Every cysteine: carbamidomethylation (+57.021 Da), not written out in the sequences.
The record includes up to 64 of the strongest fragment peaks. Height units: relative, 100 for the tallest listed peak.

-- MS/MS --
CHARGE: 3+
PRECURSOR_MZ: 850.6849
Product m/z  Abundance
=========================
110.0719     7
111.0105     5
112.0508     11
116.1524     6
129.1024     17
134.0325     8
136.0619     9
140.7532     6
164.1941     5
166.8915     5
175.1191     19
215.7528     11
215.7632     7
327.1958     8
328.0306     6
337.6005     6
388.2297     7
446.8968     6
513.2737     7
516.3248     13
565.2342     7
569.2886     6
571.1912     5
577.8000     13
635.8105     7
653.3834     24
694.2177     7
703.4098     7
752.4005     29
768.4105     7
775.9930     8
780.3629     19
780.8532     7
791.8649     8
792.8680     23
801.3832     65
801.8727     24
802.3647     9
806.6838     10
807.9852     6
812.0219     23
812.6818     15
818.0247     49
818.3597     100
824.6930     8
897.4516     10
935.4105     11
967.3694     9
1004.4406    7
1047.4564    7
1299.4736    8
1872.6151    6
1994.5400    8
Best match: KDDSHSAEDS[Phospho]EDEKEDHKNVR
How sure: about even
Alternative assignments: KDDSHS[Phospho]AEDSEDEKEDHKNVR (about even); KDDS[Phospho]HSAEDSEDEKEDHKNVR (less likely)
These differ only in where the modification sits.
Neutral mass: 2549.033 Da
Peak assignments under the best match: 175.1191 [y1], 388.2297 [y3], 516.3248 [y4], 653.3834 [y5], 327.1958 [y5^2], 768.4105 [y6], 897.4516 [y7], 513.2737 [y8^2], 577.8000 [y9^2], 807.9852 [y20^3], 569.2886 [y9-17^2], 791.8649 [y13-98^2], 935.4105 [y16-98^2], 1047.4564 [y18-98^2], 565.2342 [b5-18], 967.3694 [b9-18], 818.0247 [precursor-98^3], 110.0719 [immonium H], 818.3597 [precursor-98^3 M+1]

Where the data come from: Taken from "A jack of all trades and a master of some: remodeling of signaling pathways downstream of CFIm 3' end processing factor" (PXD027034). Taxon: Homo sapiens. Experimental condition: material: cultured cells (cell line). Mass spectrometer used: Q Exactive HF.